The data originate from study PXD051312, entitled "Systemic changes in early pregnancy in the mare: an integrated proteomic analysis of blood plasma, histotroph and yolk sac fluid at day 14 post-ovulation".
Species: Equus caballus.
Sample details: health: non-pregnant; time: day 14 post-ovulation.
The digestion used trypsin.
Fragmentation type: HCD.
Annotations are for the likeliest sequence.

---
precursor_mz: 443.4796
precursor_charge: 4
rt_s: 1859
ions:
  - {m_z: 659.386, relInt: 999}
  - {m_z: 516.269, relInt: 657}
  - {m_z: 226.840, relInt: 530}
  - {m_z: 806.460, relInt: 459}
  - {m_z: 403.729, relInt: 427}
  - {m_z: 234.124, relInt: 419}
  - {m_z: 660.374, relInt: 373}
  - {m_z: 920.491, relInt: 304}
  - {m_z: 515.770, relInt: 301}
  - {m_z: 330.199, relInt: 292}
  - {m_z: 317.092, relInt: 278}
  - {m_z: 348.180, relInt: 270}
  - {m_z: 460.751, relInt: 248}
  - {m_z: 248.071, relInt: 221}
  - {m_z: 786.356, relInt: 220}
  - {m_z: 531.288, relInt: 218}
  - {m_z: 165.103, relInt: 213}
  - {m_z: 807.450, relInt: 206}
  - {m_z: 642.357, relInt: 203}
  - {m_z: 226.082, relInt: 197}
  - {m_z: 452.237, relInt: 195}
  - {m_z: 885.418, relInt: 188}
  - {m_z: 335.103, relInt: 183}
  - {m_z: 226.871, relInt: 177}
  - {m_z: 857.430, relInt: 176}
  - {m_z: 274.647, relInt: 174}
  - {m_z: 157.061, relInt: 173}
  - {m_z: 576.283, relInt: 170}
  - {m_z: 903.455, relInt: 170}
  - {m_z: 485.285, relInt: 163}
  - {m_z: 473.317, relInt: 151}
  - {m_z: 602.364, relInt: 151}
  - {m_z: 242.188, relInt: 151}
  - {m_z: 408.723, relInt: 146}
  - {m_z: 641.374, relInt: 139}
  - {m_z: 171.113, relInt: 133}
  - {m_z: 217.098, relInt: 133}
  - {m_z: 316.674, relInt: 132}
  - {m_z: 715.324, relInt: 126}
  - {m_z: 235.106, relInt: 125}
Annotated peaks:
mz,ion
473.317,y4+
602.364,y5+
659.386,y6+
330.199,y6++
806.460,y7+
403.729,y7++
920.491,y8+
460.751,y8++
242.188,b2+
576.283,b5+
641.374,y6-H2O+
642.357,y6-NH3+
903.455,y8-NH3+
452.237,y8-NH3++
515.770,y9-H2O++
516.269,y9-NH3++
171.113,int(AV)
248.071,int(C[Carbamidomethyl]S)
317.092,int(C[Carbamidomethyl]SS-H2O)
335.103,int(C[Carbamidomethyl]SS)
Rank 1: LKC[Carbamidomethyl]SSFQNFGERAVK
Probability: 99%
Could also be: -
Mods: carbamidomethylation on C3
Molecular formula: C77H123N23O23S
Precursor mass error: +0.6 ppm
Share of listed intensity explained: 57%
Protein match: Albumin (ALB, P35747)
Residues: 221-235
Species: Equus caballus
Precursor neutral mass: 1769.889 Da